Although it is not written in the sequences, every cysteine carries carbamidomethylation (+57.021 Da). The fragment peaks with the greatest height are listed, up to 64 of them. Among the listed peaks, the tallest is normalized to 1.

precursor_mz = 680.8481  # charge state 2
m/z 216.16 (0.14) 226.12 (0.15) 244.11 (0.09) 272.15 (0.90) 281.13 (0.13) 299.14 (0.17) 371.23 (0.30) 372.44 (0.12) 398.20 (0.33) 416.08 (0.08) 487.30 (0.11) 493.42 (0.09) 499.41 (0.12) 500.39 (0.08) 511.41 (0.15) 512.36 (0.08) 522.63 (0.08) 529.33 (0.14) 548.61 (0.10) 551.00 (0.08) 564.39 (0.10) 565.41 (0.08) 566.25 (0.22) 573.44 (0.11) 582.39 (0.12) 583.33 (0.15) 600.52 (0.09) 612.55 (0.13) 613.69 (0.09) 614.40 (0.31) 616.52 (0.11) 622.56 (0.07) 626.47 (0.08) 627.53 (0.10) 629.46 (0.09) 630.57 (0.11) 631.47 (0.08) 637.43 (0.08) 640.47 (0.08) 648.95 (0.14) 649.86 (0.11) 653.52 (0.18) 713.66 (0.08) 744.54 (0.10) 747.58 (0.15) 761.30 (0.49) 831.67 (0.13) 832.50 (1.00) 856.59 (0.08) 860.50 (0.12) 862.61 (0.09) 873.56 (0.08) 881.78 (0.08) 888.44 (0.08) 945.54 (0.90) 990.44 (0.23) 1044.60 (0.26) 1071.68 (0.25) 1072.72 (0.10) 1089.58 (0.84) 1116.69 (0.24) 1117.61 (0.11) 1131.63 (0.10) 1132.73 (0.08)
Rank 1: NTTVLAM(+15.99)DQVPR, probability 0.99
PTMs: oxidation on M7
Molecular formula: C56H97N17O20S
Precursor error: -0.0 ppm
Matched intensity: 58%
Cleavages seen: 9 of 11
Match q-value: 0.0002
Precursor neutral mass: 1359.682 Da
Residues whose order the peaks leave open: N1-T2, P11-R12
Peak annotations:
  272.15 y2+ +PR
  371.23 y3+ +V
  499.41 y4+ +Q
  614.40 y5+ +D
  761.30 y6+ +M(+15.99)
  832.50 y7+ +A
  945.54 y8+ +L
  1044.60 y9+ +V
  573.44 y10++ +T
  216.16 b2+ +NT
  529.33 b5+ +TVL
  600.52 b6+ +A
  990.44 b9+ +M(+15.99)DQ
  1089.58 b10+ +V
  299.14 b3-H2O+
  398.20 b4-H2O+
  511.41 b5-H2O+
  582.39 b6-H2O+
  583.33 b6-NH3+

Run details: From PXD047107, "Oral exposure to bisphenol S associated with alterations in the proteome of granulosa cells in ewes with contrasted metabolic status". Sampled organism(s): Ovis aries. Sample conditions: strain: Ile-de-France; material: granulosa cells from preovulatory follicles; fraction: gel band 1. The digesting enzyme was trypsin. Spectra from LTQ Orbitrap Velos. MS2 resolution: low (0.5 m/z tolerance).